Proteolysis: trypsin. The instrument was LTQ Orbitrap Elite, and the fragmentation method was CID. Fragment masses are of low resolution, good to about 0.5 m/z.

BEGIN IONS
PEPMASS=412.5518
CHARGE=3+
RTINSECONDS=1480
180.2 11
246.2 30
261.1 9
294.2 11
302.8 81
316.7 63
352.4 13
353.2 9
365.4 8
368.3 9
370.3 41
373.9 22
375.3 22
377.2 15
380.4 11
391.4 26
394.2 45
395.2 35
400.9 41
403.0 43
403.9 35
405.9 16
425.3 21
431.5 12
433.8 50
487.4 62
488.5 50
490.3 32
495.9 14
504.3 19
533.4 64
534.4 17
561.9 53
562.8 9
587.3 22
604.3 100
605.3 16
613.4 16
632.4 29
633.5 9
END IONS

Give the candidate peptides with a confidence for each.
{"KIQYVNDEAR": "99%"}

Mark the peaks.
246.2 = y2; 302.8 = y5++; 316.7 = b5++; 352.4 = y6++ or b3-H2O; 370.3 = b3; 373.9 = b6++; 375.3 = y3; 431.5 = b7++; 433.8 = y7++; 490.3 = y4; 495.9 = b8++; 533.4 = b4; 534.4 = b4 iso1; 587.3 = y5-NH3; 604.3 = y5; 605.3 = y5 iso1; 632.4 = b5; 633.5 = b5 iso1

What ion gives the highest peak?
The peak at m/z 604.3 is the ion y5, which here means the last 5 residues (NDEAR), charge 1+.

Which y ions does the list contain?
y2, y3, y4, y5 and y7.

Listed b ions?
b3, b4, b5, b6, b7 and b8.

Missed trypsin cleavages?
Yes, 1; the enzyme did not cut after K1.